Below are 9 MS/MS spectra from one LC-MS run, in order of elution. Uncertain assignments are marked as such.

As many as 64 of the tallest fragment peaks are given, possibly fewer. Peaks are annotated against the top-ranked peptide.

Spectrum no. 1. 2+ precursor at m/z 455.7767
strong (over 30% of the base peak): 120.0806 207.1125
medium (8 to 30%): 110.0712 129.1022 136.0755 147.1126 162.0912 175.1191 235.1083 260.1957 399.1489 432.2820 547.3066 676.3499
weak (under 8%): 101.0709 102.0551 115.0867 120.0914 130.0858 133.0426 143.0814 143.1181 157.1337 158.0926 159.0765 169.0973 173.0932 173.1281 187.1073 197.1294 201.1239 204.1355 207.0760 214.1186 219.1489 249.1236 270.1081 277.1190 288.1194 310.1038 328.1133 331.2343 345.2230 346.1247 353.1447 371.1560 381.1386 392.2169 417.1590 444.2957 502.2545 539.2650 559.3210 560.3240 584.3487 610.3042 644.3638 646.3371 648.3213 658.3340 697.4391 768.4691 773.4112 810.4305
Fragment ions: imm Q 101.0709, a2+ 115.0867, b2+ 143.0814, y1-NH3+ 158.0926, y1+ 175.1191, b3+ 214.1186, y5+ 584.3487, y6+ 697.4391, y7+ 768.4691
Best hit: AAAIQPAIR
Certainty: probable
Elemental formula: C40H71N13O11
Calculated mass: 909.5396 Da
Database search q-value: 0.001
Likely co-fragmented peptide: SFEDTALK [z=2] - y1+ 147.1126, b2+ 235.1083, y2+ 260.1957, y3+ 331.2343, y4+ 432.2820, y5+ 547.3066, y6+ 676.3499

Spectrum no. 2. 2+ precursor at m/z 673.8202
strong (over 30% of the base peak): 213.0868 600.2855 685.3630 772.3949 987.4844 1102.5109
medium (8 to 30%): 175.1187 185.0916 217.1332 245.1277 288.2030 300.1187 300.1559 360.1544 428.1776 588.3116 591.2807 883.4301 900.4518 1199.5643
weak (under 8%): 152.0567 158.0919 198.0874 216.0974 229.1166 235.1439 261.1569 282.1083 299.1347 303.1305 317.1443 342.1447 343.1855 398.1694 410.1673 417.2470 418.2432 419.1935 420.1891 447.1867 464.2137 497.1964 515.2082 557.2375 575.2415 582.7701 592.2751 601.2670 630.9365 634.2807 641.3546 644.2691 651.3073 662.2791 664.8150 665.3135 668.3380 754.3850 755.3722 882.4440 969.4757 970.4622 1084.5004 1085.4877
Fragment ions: y1-NH3+ 158.0919, y1+ 175.1187, int SP 185.0916, int SQ-H2O 198.0874, int PD 213.0868, int SQ 216.0974, a2+ 217.1332, b2+ 245.1277, int PDS-H2O 282.1083, y2+ 288.2030, int PDS 300.1187, int SQS 303.1305, b3-H2O+ 342.1447, y6++ 343.1855, b3+ 360.1544, int PGNE 398.1694, y3+ 417.2470, a4+ 419.1935, int PDSQ 428.1776, b4+ 447.1867, int PDSQS 515.2082, b5-H2O+ 557.2375, b5+ 575.2415, y5+ 588.3116, y11-H2O++ 591.2807, y11++ 600.2855, a6+ 634.2807, b6-H2O+ 644.2691, b6+ 662.2791, prec-H2O++ 664.8150, prec-H2O++ isotope 665.3135, y6-NH3+ 668.3380, y6+ 685.3630, y7-H2O+ 754.3850, y7-NH3+ 755.3722, y7+ 772.3949, y8-H2O+ 882.4440, y8-NH3+ 883.4301, y8+ 900.4518, y9-H2O+ 969.4757, y9-NH3+ 970.4622, y9+ 987.4844, y10-H2O+ 1084.5004, y10-NH3+ 1085.4877, y10+ 1102.5109, y11+ 1199.5643
Best hit: FPDSQSPGNELR
Certainty: secure
Elemental formula: C57H87N17O21
Calculated mass: 1345.6262 Da
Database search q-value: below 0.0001

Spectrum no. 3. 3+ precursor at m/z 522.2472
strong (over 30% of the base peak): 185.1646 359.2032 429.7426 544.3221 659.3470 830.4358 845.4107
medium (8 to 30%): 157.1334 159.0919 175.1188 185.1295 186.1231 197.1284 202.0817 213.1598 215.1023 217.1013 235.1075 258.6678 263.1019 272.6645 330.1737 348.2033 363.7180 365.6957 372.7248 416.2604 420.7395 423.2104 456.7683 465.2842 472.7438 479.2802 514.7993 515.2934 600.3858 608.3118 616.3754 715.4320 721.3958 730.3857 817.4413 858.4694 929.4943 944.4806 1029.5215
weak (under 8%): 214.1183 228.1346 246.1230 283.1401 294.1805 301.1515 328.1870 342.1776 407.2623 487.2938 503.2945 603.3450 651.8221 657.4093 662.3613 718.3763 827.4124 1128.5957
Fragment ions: imm W 159.0919, y1+ 175.1188, a2+ 235.1075, b2+ 263.1019, y5+ 608.3118, y11++ 651.8221, y6+ 721.3958, y7+ 858.4694, y9+ 1029.5215
Best hit: FDSWGNHINYGVR
Certainty: probable
Elemental formula: C71H97N21O20
Calculated mass: 1563.7219 Da
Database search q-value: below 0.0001

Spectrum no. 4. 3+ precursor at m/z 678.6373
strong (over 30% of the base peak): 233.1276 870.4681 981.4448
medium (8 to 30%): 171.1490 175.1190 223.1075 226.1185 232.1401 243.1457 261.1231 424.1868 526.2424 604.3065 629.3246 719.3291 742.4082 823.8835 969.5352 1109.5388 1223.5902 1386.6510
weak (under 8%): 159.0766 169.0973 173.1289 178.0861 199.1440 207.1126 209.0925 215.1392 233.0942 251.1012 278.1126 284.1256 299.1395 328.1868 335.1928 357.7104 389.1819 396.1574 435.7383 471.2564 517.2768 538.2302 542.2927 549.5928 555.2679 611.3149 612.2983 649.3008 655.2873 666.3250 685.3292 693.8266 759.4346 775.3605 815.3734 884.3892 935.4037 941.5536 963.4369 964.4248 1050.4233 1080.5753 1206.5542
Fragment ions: a2+ 171.1490, y1+ 175.1190, b2+ 199.1440, y2+ 232.1401, b3+ 328.1868, y5+ 517.2768, y6+ 604.3065, b6+ 685.3292, y7+ 719.3291, y9+ 935.4037, y10+ 1050.4233
Best hit: VVELEDMPADSEDSGIDGR
Certainty: probable
Elemental formula: C82H132N22O36S
Calculated mass: 2032.8895 Da
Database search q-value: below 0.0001

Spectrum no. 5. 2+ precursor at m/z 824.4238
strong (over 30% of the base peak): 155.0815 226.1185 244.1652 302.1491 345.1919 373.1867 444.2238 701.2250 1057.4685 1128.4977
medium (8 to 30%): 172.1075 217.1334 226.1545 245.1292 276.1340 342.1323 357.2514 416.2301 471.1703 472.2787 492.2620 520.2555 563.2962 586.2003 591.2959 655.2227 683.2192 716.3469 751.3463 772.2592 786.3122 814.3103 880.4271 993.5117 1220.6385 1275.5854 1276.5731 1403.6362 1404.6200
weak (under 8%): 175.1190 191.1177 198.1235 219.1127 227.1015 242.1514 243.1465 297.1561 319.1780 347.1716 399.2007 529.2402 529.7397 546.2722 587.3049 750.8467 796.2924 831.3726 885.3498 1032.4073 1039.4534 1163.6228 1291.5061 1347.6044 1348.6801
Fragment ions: y1+ 175.1190, y9+ 880.4271, y10+ 993.5117, y12+ 1163.6228, y13+ 1220.6385
Best hit: ADLQGGLLNSSAAGFAR
Certainty: probable
Elemental formula: C70H114N22O24
Calculated mass: 1646.8376 Da
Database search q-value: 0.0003
Likely co-fragmented peptide: FPGAFAPEDEDDLPK [z=2] - y2+ 244.1652, b2+ 245.1292, b3+ 302.1491, y3+ 357.2514, b4+ 373.1867, y4+ 472.2787, b5+ 520.2555, y5+ 587.3049, b6+ 591.2959, y6+ 716.3469, y7+ 831.3726, y9+ 1057.4685, b12+ 1291.5061, y13+ 1403.6362

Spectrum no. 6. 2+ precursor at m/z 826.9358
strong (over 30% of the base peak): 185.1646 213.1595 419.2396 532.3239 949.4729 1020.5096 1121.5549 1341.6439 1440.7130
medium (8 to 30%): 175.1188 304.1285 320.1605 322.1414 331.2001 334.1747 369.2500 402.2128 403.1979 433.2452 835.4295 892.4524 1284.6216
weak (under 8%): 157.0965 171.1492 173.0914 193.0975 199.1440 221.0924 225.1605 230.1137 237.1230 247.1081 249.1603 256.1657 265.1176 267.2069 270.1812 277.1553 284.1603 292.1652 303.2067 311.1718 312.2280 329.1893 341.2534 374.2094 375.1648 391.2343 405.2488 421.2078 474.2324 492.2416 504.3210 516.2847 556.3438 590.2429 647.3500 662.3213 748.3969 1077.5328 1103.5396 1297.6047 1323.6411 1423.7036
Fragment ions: int VG 157.0965, int VV-CO 171.1492, int TA 173.0914, y1+ 175.1188, a2+ 185.1646, int GY-CO 193.0975, int VV 199.1440, b2+ 213.1595, int GY 221.0924, int TAG 230.1137, int YT-CO 237.1230, int YT-H2O 247.1081, int VVG 256.1657, int YT 265.1176, int GYT-H2O 304.1285, b3+ 312.2280, int VGY 320.1605, int GYT 322.1414, a4+ 341.2534, b4+ 369.2500, y3-NH3+ 402.2128, y3+ 419.2396, int VGYT 421.2078, y4+ 532.3239, y5+ 647.3500, y13-H2O++ 662.3213, y6+ 748.3969, y7+ 835.4295, y8+ 892.4524, y9+ 949.4729, y10+ 1020.5096, b12-H2O+ 1103.5396, b12+ 1121.5549, y12+ 1284.6216, y13-H2O+ 1323.6411, y13+ 1341.6439, y14+ 1440.7130
Best hit: LVVGYTAGGSTDIPFR
Certainty: secure
Elemental formula: C75H117N19O23
Calculated mass: 1651.8570 Da
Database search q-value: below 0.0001

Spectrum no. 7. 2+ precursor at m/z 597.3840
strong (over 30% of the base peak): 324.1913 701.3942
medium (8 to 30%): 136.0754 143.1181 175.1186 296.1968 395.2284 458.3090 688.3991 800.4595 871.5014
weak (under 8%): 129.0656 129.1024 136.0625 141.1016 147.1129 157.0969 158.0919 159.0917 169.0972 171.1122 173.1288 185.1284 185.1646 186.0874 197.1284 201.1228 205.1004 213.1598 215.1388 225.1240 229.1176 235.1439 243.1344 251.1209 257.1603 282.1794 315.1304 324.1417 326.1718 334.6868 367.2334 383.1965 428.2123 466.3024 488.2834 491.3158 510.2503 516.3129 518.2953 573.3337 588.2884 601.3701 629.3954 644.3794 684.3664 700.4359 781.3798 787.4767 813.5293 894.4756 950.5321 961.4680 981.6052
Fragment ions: y1-H2O+ 129.1024, y1+ 147.1129, a2+ 185.1646, b2+ 213.1598, y2-H2O+ 257.1603, y9++ 491.3158, y4+ 516.3129, y5+ 629.3954, y6+ 700.4359, y7+ 813.5293, y9+ 981.6052
Best hit: VLPAIALLQQK
Certainty: probable
Elemental formula: C56H100N14O14
Calculated mass: 1192.7543 Da
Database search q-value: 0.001
Likely co-fragmented peptide: ELYVSLVVDR [z=2] - y1+ 175.1186, b2+ 243.1344, y4+ 488.2834, y5+ 601.3701, y6+ 688.3991, y8+ 950.5321

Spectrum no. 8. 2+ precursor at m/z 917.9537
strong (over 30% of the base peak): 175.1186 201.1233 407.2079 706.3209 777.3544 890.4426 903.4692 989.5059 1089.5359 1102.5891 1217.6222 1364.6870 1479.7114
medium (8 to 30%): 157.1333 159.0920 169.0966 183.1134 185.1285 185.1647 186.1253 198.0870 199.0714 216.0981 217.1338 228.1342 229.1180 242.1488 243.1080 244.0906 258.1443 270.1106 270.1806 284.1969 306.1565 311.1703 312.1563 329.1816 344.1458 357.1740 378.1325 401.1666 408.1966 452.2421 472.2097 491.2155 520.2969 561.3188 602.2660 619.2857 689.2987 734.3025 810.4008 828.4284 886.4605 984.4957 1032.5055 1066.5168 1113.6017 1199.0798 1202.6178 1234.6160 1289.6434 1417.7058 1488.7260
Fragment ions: int IA-CO 157.1333, y1+ 175.1186, int IA 185.1285, int LD-CO 201.1233, int NL 228.1342, int LD 229.1180, b3+ 243.1080, int VIA 284.1969, y2+ 306.1565, int SPDT 401.1666, y3+ 407.2079, int LDFD 491.2155, y5+ 619.2857, y6+ 706.3209, y7+ 777.3544, y8+ 890.4426, y9+ 989.5059, y10+ 1102.5891, y11+ 1217.6222, y12+ 1364.6870, y13+ 1479.7114
Best hit: AGNLDFDIVIASPDTMR
Certainty: secure
Elemental formula: C79H127N21O27S
Calculated mass: 1833.8931 Da
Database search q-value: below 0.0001
Likely co-fragmented peptide: GVLVNSGEAVGVIAAQSIGEPGTQLTMR [z=3] - b3+ 270.1806, y8+ 903.4692, y9+ 1032.5055, y10+ 1089.5359, y11+ 1202.6178, y12+ 1289.6434, y13+ 1417.7058

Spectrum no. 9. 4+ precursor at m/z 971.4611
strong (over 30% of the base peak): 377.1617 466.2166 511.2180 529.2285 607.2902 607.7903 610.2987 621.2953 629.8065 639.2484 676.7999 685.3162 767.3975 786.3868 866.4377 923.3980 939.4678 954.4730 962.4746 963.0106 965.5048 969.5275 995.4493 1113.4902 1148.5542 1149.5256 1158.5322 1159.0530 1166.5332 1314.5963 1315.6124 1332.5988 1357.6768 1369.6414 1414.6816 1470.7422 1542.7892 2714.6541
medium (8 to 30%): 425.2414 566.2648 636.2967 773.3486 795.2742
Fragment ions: b3+ 377.1617, b10++ 621.2953, b5+ 639.2484, b11-NH3++ 676.7999, b11++ 685.3162, y9+ 969.5275, b8+ 995.4493, y21-H2O++ 1149.5256, y21++ 1158.5322, y12+ 1357.6768, b11+ 1369.6414, y13+ 1470.7422
Best hit: (pyro)-QHQFDKVEM(ox)VQVVPSEQSMDALEQMTGHAETILK
Certainty: favoured
Competing matches: (pyro)-QHQFDKVEMVQVVPSEQSM(ox)DALEQMTGHAETILK - outside chance
The fragments leave the site open.

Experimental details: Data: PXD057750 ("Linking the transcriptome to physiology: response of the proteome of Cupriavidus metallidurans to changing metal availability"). Derived from Cupriavidus metallidurans CH34. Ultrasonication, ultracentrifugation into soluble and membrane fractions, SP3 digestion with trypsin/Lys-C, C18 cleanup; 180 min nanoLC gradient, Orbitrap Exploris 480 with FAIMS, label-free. Recorded for this sample: medium: Tris-buffered mineral salt medium with sodium gluconate. Digestion protease: trypsin. Fragmentation: HCD; instrument: Orbitrap Exploris 480.